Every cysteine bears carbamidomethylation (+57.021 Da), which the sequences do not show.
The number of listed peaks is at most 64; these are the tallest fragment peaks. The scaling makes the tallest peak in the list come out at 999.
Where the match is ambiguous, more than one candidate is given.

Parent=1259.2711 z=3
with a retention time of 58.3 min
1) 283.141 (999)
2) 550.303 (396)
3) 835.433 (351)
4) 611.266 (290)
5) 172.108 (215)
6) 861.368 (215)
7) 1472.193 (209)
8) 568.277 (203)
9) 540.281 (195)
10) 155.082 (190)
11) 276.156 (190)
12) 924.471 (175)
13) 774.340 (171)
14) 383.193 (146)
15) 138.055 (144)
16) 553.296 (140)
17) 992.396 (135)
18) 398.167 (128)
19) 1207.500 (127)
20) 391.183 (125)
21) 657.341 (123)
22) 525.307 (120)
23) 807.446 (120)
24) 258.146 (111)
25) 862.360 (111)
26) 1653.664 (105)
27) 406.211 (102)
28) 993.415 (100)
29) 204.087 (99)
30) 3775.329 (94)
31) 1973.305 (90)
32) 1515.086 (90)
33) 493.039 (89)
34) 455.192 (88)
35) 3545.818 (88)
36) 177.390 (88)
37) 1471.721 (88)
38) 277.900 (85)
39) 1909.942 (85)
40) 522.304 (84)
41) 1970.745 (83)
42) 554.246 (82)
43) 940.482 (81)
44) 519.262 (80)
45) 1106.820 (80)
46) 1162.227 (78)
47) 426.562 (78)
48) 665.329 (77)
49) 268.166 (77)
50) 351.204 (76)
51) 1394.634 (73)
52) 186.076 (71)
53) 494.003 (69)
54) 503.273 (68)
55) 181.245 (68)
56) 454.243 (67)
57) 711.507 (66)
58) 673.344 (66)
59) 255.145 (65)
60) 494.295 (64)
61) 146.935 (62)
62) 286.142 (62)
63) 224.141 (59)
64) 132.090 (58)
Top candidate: DGIPGQPGLP[Oxidation]GPPGPPGPPGPPGLGGNFASQMSYGYDEK (15%); or DGIPGQPGLPGPP[Oxidation]GPPGPPGPPGLGGNFASQMSYGYDEK (15%); or DGIPGQPGLPGPPGPP[Oxidation]GPPGPPGLGGNFASQMSYGYDEK (15%); or DGIPGQPGLPGPPGPPGPP[Oxidation]GPPGLGGNFASQMSYGYDEK (15%)
Measured neutral mass: 3774.791 Da
Fragment ions, assuming the first: 258.146 a3, 268.166 GIP internal, 276.156 y2, 283.141 PGQ internal, 286.142 b3, 383.193 b4, 391.183 y3, 406.211 PGPPG internal, 540.281 a6, 550.303 PGQPGL internal, 554.246 y4, 568.277 b6, 611.266 y5, 665.329 b7, 774.340 y6, 835.433 b9, 861.368 y7, 992.396 y8, 1207.500 y10, 1653.664 y15

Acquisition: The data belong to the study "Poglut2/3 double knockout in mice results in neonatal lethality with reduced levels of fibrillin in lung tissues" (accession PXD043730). In terms of species, the sample is from Mus musculus. The digest was prepared with trypsin. The mass spectrometer used was Q Exactive, with HCD as the fragmentation method.